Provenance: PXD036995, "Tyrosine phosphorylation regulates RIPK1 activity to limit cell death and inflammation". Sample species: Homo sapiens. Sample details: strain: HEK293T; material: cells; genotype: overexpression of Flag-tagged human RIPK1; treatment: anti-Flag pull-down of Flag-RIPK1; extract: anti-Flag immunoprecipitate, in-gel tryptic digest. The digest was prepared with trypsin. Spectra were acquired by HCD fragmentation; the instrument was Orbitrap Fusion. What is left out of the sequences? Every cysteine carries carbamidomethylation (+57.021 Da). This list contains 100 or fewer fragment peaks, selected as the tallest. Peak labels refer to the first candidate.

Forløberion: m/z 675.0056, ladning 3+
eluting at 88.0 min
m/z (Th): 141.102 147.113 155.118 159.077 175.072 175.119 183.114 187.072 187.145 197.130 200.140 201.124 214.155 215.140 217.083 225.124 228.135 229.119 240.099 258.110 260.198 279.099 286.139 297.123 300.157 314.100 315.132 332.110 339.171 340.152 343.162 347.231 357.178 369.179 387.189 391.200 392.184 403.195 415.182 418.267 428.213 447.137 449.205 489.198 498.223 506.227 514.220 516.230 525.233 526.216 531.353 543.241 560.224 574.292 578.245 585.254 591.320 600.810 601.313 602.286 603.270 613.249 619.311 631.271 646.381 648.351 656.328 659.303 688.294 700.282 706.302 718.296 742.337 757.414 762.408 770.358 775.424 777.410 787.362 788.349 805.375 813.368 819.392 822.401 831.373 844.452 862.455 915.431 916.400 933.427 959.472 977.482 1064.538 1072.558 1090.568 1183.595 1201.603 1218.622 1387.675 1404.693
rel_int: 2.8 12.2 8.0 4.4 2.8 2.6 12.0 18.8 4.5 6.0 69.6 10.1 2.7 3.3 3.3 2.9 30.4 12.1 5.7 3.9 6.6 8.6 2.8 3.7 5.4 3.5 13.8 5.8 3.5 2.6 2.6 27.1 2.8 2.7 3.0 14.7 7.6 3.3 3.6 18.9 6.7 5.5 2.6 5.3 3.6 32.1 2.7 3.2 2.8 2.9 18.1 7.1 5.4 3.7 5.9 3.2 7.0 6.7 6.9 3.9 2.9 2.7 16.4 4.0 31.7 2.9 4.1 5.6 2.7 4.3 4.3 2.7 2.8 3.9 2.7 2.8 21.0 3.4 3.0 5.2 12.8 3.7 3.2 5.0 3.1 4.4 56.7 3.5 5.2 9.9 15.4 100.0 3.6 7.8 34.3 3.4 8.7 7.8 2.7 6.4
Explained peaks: 147.113 [y1] | 260.198 [y2] | 347.231 [y3] | 418.267 [y4] | 531.353 [y5] | 646.381 [y6] | 775.424 [y7] | 862.455 [y8] | 977.482 [y9] | 1090.568 [y10] | 1218.622 [y11] | 1404.693 [y13] | 228.135 [b2] | 391.200 [b3] | 506.227 [b4] | 619.311 [b5] | 805.375 [b7] | 933.427 [b8] | 201.124 [y4-NH3²⁺] | 757.414 [y7-H2O] | 844.452 [y8-H2O] | 959.472 [y9-H2O] | 1072.558 [y10-H2O] | 1201.603 [y11-NH3] | 600.810 [y11-H2O²⁺] | 1387.675 [y13-NH3] | 489.198 [b4-NH3] | 602.286 [b5-NH3] | 659.303 [b6-NH3] | 787.362 [b7-H2O] | 788.349 [b7-NH3] | 915.431 [b8-H2O] | 200.140 [a2] | 591.320 [a5] | 159.077 [int(AS)] | 187.072 [int(GE)] | 217.083 [int(SE)] | 229.119 [int(DI)] | 240.099 [int(EQ-H2O)] | 258.110 [int(EQ)] | 279.099 [int(YD)] | 286.139 [int(DIG)] | 297.123 [int(GEQ-H2O)] | 300.157 [int(IGE)] | 314.100 [int(DSE-H2O)] | 315.132 [int(GEQ)] | 332.110 [int(DSE)] | 357.178 [int(QLD)] | 387.189 [int(DLAS)] | 392.184 [int(LYD)] | 415.182 [int(DIGE)] | 428.213 [int(IGEQ)] | 447.137 [int(DSED)] | 449.205 [int(YDIG)] | 601.313 [y11-H2O²⁺ 13C]
Putative peptide: NLYDIGEQLDSEDLASLK, probability 99%
Modified residues: none
Monoisotopic mass: 2021.9793 Da
Bonds covered: 15 of 17
Source protein: Caspase-8 (CASP8, Q14790)
Position in protein: 6-23
Species: Homo sapiens
Precursor neutral mass: 2021.995 Da